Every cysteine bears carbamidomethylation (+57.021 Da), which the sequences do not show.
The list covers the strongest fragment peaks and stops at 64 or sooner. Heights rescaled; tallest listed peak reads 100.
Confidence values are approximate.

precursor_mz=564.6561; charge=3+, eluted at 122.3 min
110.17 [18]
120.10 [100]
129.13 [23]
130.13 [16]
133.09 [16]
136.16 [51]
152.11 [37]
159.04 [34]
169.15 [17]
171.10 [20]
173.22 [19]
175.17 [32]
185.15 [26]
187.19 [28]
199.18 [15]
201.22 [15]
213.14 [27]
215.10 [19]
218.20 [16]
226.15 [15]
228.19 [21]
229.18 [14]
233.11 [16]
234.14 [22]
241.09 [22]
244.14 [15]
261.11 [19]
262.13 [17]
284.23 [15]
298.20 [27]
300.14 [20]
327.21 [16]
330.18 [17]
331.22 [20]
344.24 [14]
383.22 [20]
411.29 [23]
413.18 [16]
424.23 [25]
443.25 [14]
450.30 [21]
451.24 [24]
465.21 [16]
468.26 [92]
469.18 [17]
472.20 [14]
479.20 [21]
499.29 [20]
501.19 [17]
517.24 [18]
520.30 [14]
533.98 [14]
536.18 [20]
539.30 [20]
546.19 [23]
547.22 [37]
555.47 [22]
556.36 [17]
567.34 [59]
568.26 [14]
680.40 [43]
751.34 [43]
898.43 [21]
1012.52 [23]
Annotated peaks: y(2) +AK at 218.20; y(3) +L at 331.22; y(4) +W at 517.24; y(5) +Y at 680.40; y(6) +A at 751.34; y(7) +F at 898.43; b(2) +(+26.02)-TL at 241.09; b(3) +G at 298.20; b(4) +I at 411.29; b(5) +G at 468.26; b(6) +V at 567.34; y(4)-H2O at 499.29; a(2) at 213.14; a(4) at 383.22; a(6) at 539.30; y(8) or b(10) at 1012.52; immonium F at 120.10; immonium Y at 136.16; immonium W at 159.04; b(5) isotope at 469.18; b(6) isotope at 568.26
Peptide candidates:
* (+26.02)-TLGIGVINFAYWLAK (prob. 90%)
Modified residues: an acetaldehyde adduct on the N-terminus
Calculated monoisotopic mass: 1690.9447 Da
Share of listed intensity explained: 46%
Bonds covered: 11 of 14
Neutral mass: 1690.946 Da
Order taken from the database: T1-L2, I7-N8, A14-K15

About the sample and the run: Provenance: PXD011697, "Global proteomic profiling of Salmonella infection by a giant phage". Material from Salmonella phage SPN3US was analysed. Sample details: material: cells; medium: M9CA medium with glucose. Cleavage enzyme: trypsin. The instrument was Orbitrap Fusion Lumos. The fragment scans are low resolution (about ±0.5 m/z).